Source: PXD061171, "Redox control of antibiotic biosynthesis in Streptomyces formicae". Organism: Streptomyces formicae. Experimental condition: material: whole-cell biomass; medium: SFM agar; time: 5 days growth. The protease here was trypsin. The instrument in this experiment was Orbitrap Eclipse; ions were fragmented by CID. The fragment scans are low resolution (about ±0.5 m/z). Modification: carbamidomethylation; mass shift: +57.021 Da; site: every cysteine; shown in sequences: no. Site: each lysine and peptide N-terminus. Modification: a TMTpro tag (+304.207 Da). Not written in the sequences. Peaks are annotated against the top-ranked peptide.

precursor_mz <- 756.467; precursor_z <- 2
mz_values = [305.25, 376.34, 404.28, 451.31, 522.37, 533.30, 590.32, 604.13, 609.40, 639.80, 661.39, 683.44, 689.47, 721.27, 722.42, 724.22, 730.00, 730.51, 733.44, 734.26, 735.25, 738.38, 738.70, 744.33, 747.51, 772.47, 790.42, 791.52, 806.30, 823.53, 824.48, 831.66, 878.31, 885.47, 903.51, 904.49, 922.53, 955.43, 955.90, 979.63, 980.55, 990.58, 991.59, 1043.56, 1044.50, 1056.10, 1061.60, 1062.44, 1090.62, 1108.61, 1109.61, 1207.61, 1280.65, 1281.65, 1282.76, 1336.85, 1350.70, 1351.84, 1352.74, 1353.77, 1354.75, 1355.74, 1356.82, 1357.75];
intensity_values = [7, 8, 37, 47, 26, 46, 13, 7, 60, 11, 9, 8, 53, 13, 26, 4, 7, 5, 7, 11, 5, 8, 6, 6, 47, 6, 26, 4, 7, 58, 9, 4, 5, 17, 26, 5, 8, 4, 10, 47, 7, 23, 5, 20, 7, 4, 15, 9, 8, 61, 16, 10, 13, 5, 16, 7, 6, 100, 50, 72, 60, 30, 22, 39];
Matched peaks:
| m/z | ion |
|---|---|
| 376.34 | a1 |
| 404.28 | b1 |
| 451.31 | y1 |
| 522.37 | y2 |
| 533.30 | b2 |
| 590.32 | b3 |
| 609.40 | y3 |
| 661.39 | a4 |
| 689.47 | b4 |
| 722.42 | y4 |
| 747.51 | prec-18^2 |
| 772.47 | b5-18 |
| 790.42 | b5 |
| 791.52 | b5 iso1 |
| 823.53 | y5 |
| 824.48 | y5 iso1 |
| 885.47 | b6-18 |
| 903.51 | b6 |
| 922.53 | y6 |
| 979.63 | y7 |
| 980.55 | y7 iso1 |
| 990.58 | b7 |
| 991.59 | b7 iso1 |
| 1043.56 | b8-18 |
| 1044.50 | b8-18 iso1 |
| 1061.60 | b8 |
| 1062.44 | b8 iso1 |
| 1090.62 | y8-18 |
| 1108.61 | y8 |
| 1109.61 | y8 iso1 |
Assignment: VEGVTLSAK
Confidence: 0.99
Elemental formula: C55[13C]14H120N12[15N]4O20
Calculated monoisotopic mass: 1510.9216 Da
Matched intensity: 56%
Cleavages seen: 8 of 8
Order not shown by the fragments: none